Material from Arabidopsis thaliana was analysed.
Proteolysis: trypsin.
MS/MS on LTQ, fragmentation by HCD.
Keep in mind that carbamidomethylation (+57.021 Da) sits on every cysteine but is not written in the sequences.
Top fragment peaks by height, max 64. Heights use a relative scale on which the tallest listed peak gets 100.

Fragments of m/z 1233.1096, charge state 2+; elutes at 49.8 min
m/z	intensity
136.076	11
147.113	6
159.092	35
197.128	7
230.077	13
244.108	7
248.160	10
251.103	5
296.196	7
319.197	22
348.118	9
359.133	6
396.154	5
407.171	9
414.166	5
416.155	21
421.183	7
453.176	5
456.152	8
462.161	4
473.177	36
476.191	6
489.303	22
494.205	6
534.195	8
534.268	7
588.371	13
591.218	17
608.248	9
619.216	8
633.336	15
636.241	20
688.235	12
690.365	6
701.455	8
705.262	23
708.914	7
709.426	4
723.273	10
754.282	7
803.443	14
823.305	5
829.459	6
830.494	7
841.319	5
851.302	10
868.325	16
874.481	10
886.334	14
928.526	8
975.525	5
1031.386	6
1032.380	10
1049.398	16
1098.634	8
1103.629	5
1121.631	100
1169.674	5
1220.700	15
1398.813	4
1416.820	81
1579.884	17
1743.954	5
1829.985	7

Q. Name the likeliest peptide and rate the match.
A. NDWGYSYYPVVPGHEIVGIATK, probability 99%

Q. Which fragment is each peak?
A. 136.076 (imm Y) | 147.113 (y1) | 159.092 (imm W) | 197.128 (int PV) | 230.077 (b2) | 244.108 (int WG) | 248.160 (y2) | 251.103 (int YS) | 296.196 (int PVV) | 319.197 (y3) | 359.133 (int DWG) | 396.154 (int YSY-H2O) | 407.171 (int WGY) | 414.166 (int YSY) | 416.155 (b3) | 421.183 (int PGHE) | 456.152 (b4-NH3) | 473.177 (b4) | 489.303 (y5) | 494.205 (int WGYS) | 534.268 (int PGHEI) | 588.371 (y6) | 608.248 (a5) | 619.216 (b5-NH3) | 633.336 (int PGHEIV) | 636.241 (b5) | 701.455 (y7) | 705.262 (b6-H2O) | 708.914 (y14²⁺) | 723.273 (b6) | 830.494 (y8) | 868.325 (b7-H2O) | 886.334 (b7) | 1031.386 (b8-H2O) | 1032.380 (b8-NH3) | 1049.398 (b8) | 1103.629 (y11-H2O) | 1121.631 (y11) | 1220.700 (y12) | 1398.813 (y14-H2O) | 1416.820 (y14) | 1579.884 (y15) | 1829.985 (y17)

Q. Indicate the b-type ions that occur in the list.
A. b2, b3, b4, b5, b6, b7 and b8.